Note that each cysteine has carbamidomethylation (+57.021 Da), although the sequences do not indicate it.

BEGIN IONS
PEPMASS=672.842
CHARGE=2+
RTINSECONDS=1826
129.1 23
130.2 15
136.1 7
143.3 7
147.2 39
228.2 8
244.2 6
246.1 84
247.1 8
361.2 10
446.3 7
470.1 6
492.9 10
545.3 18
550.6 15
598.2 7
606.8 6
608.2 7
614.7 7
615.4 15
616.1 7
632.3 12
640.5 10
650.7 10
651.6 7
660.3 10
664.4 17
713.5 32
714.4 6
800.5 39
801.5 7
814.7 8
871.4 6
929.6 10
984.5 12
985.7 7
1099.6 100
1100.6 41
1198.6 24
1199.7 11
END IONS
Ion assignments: y2 246.1 | y4 446.3 | y5 545.3 | y8 814.7 | y9 929.6 | b9 800.5 | b12 1099.6 | y2-H2O 228.2 | a10 871.4 | b9 M+1 801.5 | b12 M+1 1100.6
Candidate peptides:
#1 LSGSADAPTVEAAR	0.90
Mods: none; Bonds covered: 5 of 13; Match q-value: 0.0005; Organism: Methylorubrum extorquens

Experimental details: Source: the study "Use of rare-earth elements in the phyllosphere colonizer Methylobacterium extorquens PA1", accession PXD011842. Sample organism: Methylorubrum extorquens PA1. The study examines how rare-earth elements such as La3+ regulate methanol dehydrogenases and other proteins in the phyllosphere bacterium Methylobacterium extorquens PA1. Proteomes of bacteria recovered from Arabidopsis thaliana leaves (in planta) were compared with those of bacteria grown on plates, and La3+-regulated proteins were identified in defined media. Recorded for this sample: strain: PA1; material: bacterial cells. The peptides result from digestion with trypsin. Fragment spectra were generated by HCD and measured on Orbitrap Fusion. Low-resolution MS/MS; allow 0.5 m/z on fragment masses.